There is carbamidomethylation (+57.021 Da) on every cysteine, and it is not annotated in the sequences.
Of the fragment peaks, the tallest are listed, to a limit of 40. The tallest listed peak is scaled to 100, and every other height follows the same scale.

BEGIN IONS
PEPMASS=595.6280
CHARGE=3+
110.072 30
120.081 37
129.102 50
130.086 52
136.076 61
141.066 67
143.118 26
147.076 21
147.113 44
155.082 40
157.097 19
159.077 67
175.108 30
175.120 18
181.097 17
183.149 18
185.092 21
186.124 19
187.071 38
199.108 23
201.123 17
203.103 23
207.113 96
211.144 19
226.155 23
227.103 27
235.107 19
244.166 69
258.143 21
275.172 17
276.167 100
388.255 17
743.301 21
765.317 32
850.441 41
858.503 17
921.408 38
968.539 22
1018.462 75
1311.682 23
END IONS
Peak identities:
m/z 147.113: y1 +K
m/z 244.166: y2 +P
m/z 1311.682: y11
m/z 187.071: b2 +GE
m/z 129.102: y1-H2O
m/z 130.086: y1-NH3
m/z 226.155: y2-H2O
m/z 159.077: a2
m/z 110.072: immonium H
m/z 136.076: immonium Y
Rank 1: GEGTEPLVEHESLYPK
Chance of being right: 90%
PTMs: none
Theoretical neutral mass: 1783.8628 Da
Intensity explained: 32%
Bond coverage: 4 of 15
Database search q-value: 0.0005
Precursor neutral mass: 1783.862 Da
Order taken from the database: G1-E2, G3-E5, P6-Y14

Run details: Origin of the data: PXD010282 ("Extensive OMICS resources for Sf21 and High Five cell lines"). Species listed for the study: Spodoptera frugiperda and Trichoplusia ni. Enzyme used for proteolysis: trypsin. Multiply charged fragments may be listed at their singly charged m/z, since the data were charge-deconvoluted.